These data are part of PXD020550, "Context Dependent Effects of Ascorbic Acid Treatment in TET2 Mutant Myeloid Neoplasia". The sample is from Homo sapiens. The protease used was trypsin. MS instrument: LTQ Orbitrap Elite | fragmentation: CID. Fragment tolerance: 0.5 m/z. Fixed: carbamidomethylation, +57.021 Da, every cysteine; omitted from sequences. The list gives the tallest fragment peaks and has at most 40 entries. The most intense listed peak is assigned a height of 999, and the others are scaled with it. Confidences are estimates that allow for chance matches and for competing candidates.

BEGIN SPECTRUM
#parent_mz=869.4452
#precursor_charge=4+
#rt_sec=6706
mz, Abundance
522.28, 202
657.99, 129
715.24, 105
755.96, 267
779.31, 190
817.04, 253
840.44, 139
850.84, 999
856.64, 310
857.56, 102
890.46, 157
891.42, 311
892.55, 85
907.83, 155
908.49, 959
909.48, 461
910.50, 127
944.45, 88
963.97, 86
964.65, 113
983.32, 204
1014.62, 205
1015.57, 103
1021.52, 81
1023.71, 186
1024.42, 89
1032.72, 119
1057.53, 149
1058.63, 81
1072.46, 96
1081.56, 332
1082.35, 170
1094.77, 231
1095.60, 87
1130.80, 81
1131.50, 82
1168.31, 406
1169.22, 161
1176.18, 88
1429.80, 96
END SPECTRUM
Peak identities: y7 779.31 | y13^2+ 755.96 | y18^2+ 1023.71 | y20^2+ 1130.80 | b10 908.49 | b15 1429.80 | b20^2+ 983.32 | y18-H2O^2+ 1014.62 | b10-H2O 890.46 | b10-NH3 891.42 | b10-NH3 isotope 892.55 | b10 isotope 909.48
Match: LIAGPAANSLPPIVDPDPLIPCDLMDGRDAFLT
Confidence: low
Other contenders: -